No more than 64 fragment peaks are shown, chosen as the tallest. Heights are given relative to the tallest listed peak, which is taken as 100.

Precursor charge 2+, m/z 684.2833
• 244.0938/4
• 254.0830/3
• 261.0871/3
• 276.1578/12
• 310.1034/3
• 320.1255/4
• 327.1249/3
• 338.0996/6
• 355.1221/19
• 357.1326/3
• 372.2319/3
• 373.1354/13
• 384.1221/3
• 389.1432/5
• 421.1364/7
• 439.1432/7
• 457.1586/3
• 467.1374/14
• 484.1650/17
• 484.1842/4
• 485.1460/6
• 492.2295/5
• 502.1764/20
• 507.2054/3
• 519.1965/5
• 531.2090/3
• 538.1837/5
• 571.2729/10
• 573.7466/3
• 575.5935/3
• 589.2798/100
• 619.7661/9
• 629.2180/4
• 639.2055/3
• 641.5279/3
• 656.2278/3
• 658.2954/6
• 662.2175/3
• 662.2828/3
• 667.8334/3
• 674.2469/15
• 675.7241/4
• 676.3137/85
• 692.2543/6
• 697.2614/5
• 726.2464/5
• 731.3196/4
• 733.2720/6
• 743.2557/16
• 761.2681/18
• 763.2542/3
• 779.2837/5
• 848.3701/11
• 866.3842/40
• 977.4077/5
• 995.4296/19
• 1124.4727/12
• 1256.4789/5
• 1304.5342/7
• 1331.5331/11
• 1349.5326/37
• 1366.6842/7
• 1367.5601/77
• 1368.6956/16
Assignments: 244.0938 -> b2; 276.1578 -> y2; 320.1255 -> internal EW(kyn); 355.1221 -> b3-18; 373.1354 -> b3; 484.1650 -> b4-18; 485.1460 -> b4-17; 492.2295 -> y4; 502.1764 -> b4; 571.2729 -> y5-18; 589.2798 -> y5; 619.7661 -> y10^2; 658.2954 -> y6-18; 674.2469 -> b5-18; 676.3137 -> y6; 692.2543 -> b5; 761.2681 -> b6-18; 779.2837 -> b6; 848.3701 -> y7-18; 866.3842 -> y7; 977.4077 -> y8-18; 995.4296 -> y8; 1124.4727 -> y9; 1367.5601 -> prec
Hits:
1. ENEEW(kyn)SPSEEK (prob. 0.90)
Modified residues: oxidation to kynurenine on W5 | Elemental formula: C56H82N14O26 | Monoisotopic mass: 1366.5525 Da | Intensity explained: 69% | Backbone bonds with an ion: 8 of 10 | Precursor neutral mass: 1366.552 Da

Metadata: The biological source of the sample is Akkermansia muciniphila ATCC BAA-835. Proteins were digested with trypsin. What were the spectra measured on? timsTOF Pro.